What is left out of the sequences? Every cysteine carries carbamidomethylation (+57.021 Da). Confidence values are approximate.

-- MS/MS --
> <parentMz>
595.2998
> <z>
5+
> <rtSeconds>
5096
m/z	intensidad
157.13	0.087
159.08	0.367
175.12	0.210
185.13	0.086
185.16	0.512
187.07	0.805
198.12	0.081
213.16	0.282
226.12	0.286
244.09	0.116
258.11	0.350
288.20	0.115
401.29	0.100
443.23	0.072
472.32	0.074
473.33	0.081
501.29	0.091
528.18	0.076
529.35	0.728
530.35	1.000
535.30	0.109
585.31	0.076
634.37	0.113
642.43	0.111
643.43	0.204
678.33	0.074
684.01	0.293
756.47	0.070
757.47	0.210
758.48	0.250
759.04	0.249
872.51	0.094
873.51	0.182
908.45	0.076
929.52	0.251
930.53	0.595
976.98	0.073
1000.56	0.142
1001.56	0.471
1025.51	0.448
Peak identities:
| m/z | ion |
|---|---|
| 535.30 | y4 |
| 634.37 | y5 +V |
| 908.45 | y15^2+ |
| 976.98 | y16^2+ +H |
| 1025.51 | y17^2+ +P |
| 684.01 | y17^3+ |
| 759.04 | y19^3+ +PQ |
| 213.16 | b2 +VL |
| 185.16 | a2 |
| 258.11 | AGE internal |
Top candidate: VLAGEIDPQPHSGRQEMLENHVNRFV (confidence 0.90)
Calculated monoisotopic mass: 2971.4723 Da; Precursor error: -3.2 ppm; Cleavages seen: 7 of 25; From protein: Xylose isomerase (xylA, Q5LV46); Precursor neutral mass: 2971.463 Da

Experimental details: The study's record names Alteromonas macleodii and Ruegeria pomeroyi DSS-3. Experimental condition: strain: DSS-3; material: cells; medium: glucose + acetate. Cleaved with trypsin. Tandem mass spectra were obtained on Orbitrap Fusion.